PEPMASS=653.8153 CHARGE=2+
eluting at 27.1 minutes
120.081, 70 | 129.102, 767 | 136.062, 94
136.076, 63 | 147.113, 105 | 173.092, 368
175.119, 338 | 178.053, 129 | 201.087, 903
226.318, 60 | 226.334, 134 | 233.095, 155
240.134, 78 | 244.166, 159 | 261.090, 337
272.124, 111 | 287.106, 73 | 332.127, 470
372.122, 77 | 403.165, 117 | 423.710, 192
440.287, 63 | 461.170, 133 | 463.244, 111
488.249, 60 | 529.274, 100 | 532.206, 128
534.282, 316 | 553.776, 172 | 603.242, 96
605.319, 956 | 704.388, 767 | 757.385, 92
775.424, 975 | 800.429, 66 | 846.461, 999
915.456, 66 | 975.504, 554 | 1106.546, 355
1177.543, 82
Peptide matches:
#1 AEMEAAVAAC[+57.0215]KR (confidence 99%)
PTMs: carbamidomethylation on C10
Mass error: -0.7 ppm
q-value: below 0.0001
Source protein: Methylmalonate-semialdehyde/malonate-semialdehyde dehydrogenase [acylating], mitochondrial (Aldh6a1, Q02253)
Species: Rattus norvegicus
Order not fixed by the main ion series: A1-E2, C10-K11
Peak assignments: a2 at 173.092, y1 at 175.119, b2 at 201.087, int. EM-CO at 233.095, int. EM at 261.090, int. EAA at 272.124, b3 at 332.127, int. MEAA at 403.165, b4 at 461.170, y3 at 463.244, b5 at 532.206, y4 at 534.282, y10 2+ at 553.776, b6 at 603.242, y5 at 605.319, y6 at 704.388, y7 at 775.424, y8 at 846.461, y9 at 975.504, y10 at 1106.546

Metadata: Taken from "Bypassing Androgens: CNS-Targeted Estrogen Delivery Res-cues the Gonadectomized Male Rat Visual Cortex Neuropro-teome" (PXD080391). The sample was taken from Rattus norvegicus. The sample: strain: Brown Norway; material: visual cortex; treatment: orchiectomy. Proteolysis was carried out with trypsin. Recorded on Orbitrap Exploris 480.